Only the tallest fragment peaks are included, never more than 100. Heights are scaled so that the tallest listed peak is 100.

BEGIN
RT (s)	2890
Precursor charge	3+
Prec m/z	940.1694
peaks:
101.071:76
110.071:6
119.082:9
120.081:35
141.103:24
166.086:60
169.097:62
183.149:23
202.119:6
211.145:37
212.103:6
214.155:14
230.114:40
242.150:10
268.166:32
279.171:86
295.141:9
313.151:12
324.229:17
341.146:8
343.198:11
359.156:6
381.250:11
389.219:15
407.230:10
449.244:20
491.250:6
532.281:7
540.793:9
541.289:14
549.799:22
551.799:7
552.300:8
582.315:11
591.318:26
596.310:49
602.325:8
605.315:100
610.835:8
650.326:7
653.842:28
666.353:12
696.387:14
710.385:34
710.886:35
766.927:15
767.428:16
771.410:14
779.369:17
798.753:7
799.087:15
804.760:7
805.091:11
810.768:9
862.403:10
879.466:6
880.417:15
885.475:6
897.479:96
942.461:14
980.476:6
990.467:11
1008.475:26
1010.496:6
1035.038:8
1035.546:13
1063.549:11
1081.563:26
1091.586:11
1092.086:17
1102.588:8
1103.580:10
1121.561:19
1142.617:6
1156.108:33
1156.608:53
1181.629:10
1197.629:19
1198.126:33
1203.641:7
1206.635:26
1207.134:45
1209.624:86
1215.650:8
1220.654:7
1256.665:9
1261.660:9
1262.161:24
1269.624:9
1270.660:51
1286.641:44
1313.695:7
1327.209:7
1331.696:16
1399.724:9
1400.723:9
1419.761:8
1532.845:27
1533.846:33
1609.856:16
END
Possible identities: {"PAVLTRSGDPSQPLLPQHSSLETQLF": 0.90}
Chemical formula: C125H200N34O40
Monoisotopic mass: 2817.4661 Da
Precursor mass error: +7.2 ppm
Share of listed intensity explained: 80%
Bond coverage: 15 of 25
Order not shown by the fragments: P1-A2, T5-D9, P10-S11, P16-S20
Peak labels:
immonium Q: 101.071
immonium H: 110.071
immonium F: 120.081
a2: 141.103
y1: 166.086
b2: 169.097
internal PL-CO: 183.149
internal TQ-CO: 202.119
internal PL: 211.145
internal TQ-H2O: 212.103
internal QL-CO: 214.155
internal TQ: 230.114
internal QL: 242.150
b3: 268.166
y2: 279.171
internal PSQ-H2O: 295.141
internal PSQ: 313.151
internal PLL: 324.229
internal ETQ-H2O: 341.146
internal TQL: 343.198
internal ETQ: 359.156
b4: 381.250
y3-H2O: 389.219
y3: 407.230
b9²⁺: 449.244
y4-NH3: 491.250
b11-H2O²⁺: 532.281
b11²⁺: 541.289
b12-H2O²⁺: 596.310
b12²⁺: 605.315
internal PQHSSL: 650.326
b13²⁺: 653.842
b14²⁺: 710.385
b14²⁺+i: 710.886
b15²⁺: 766.927
b15²⁺+i: 767.428
b9: 897.479
b20²⁺: 1035.038
b20²⁺+i: 1035.546
b11-H2O: 1063.549
b11: 1081.563
b21²⁺: 1091.586
b21²⁺+i: 1092.086
b22²⁺: 1156.108
b22²⁺+i: 1156.608
a12: 1181.629
b23-H2O²⁺: 1197.629
b23-NH3²⁺: 1198.126
b23²⁺: 1206.635
b23²⁺+i: 1207.134
b12: 1209.624
b24-H2O²⁺: 1261.660
b24-H2O²⁺+i: 1262.161
y11-NH3: 1269.624
b24²⁺: 1270.660
y11: 1286.641
b25²⁺: 1327.209
y12: 1399.724
y12+i: 1400.723
b14: 1419.761
b15: 1532.845
b15+i: 1533.846
y14: 1609.856

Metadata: The sample is from Homo sapiens. Peptides were fragmented with HCD.